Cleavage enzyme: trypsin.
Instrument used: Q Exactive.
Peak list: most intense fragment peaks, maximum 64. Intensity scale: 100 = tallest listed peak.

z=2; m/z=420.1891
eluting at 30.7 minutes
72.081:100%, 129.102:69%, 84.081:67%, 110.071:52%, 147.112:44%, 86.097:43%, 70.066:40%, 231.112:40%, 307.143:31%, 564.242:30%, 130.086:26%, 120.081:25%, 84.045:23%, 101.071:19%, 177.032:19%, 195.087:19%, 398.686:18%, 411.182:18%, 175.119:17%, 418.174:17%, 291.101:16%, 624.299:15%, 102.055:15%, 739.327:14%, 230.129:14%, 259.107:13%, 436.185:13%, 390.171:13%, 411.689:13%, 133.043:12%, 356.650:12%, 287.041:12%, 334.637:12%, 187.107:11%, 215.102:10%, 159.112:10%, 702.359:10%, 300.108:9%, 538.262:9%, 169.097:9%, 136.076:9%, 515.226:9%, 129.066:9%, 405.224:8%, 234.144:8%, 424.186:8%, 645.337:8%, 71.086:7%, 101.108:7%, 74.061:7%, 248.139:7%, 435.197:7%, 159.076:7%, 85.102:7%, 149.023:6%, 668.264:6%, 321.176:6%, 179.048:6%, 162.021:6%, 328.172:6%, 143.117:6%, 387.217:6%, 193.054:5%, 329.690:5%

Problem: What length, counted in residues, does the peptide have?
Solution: The peptide is 7 residues long.

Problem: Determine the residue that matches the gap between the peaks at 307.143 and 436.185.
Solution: Delta = 129.042; match: glutamate (E) (residue mass 129.043).

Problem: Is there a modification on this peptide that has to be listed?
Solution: Yes. The peptide carries the following: carbamidomethylation on C6.

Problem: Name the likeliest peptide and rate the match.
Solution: QFGAEC[+57.0215]K
Confidence: confident
Next best: none in contention

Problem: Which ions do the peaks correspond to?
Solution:
84.05	immonium E-H2O
84.08	immonium K-NH3
101.07	a1
101.11	immonium K
102.06	immonium E
120.08	immonium F
129.10	y1-H2O
130.09	y1-NH3
133.04	immonium C(cam)
147.11	y1
248.14	a2
259.11	b2-NH3
307.14	y2
411.18	precursor-H2O²⁺
418.17	y3-H2O
436.19	y3
515.23	b5-H2O
564.24	y5

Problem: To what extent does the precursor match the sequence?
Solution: Using the theoretical m/z of 420.1894, one obtains an error of -0.8 ppm.

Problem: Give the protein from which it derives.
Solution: Pleiotrophin (Ptn, P63090, Rattus norvegicus), residues 94 to 100; number of other genes with the same peptide: 2.

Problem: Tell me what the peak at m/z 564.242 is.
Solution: What appears at m/z 564.242 is y5, namely the last 5 residues (GAECK), charge 1+.